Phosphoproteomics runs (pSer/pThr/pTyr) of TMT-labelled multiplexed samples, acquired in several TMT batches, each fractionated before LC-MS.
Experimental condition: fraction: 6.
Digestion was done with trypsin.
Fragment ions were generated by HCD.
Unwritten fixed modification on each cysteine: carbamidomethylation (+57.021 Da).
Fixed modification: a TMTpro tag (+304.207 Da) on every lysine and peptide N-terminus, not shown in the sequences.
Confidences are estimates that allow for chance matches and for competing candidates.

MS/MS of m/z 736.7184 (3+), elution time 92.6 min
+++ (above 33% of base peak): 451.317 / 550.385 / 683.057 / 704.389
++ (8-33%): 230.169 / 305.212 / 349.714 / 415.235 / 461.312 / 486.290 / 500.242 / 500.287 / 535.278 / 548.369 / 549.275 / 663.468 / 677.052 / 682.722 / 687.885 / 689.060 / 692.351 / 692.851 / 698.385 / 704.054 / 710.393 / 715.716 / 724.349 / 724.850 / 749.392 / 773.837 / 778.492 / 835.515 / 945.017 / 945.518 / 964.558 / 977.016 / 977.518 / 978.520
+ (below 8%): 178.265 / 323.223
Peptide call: RPAS(+79.97)MAVM(+15.99)EGDLVK - fairly confident
Calculated mass: 2207.1341 Da; Mass error: -0.3 ppm; Bond coverage: 8 of 13; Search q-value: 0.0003; Order not shown by the fragments: P2-V7
Matched peaks: y1 (451.317), y2 (550.385), y3 (663.468), y4 (778.492), y5 (835.515), y6 (964.558), b1 (461.312), b7²⁺ (549.275), b4-H3PO4²⁺ (349.714), b5-H3PO4²⁺ (415.235), b7-H3PO4²⁺ (500.287), b11-H3PO4²⁺ (724.349), precursor-H3PO4³⁺ (704.054), intact tag (305.212), b11-H3PO4²⁺ isotope (724.850)